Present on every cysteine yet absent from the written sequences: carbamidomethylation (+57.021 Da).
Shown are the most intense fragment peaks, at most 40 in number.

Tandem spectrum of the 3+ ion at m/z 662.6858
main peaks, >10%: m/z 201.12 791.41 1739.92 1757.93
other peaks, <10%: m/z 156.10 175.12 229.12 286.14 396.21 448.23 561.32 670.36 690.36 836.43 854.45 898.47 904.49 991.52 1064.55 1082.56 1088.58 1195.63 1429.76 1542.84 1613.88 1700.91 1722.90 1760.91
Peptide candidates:
1. IKNGEYTYIINTTSGRR: 0.60
2. anything else: 0.40
Ions assigned:
| m/z | ion |
|---|---|
| 175.12 | y1+ |
| 791.41 | y7+ |
| 396.21 | y7++ |
| 904.49 | y8+ |
| 1082.56 | b9+ |
| 1195.63 | b10+ |
| 1064.55 | b9-H2O+ |

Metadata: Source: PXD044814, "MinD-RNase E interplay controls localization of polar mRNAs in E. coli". Sample species: Escherichia coli. Conditions of this sample: strain: chi1488 (minicell-producing); material: minicells (cell poles); extract: anti-GFP pull-down of MS2-GFP-bound RNA, on-bead tryptic digest. Proteins were proteolysed with trypsin. Acquired on Q Exactive Plus. The software merged each recognised isotope cluster into one peak at charge 1.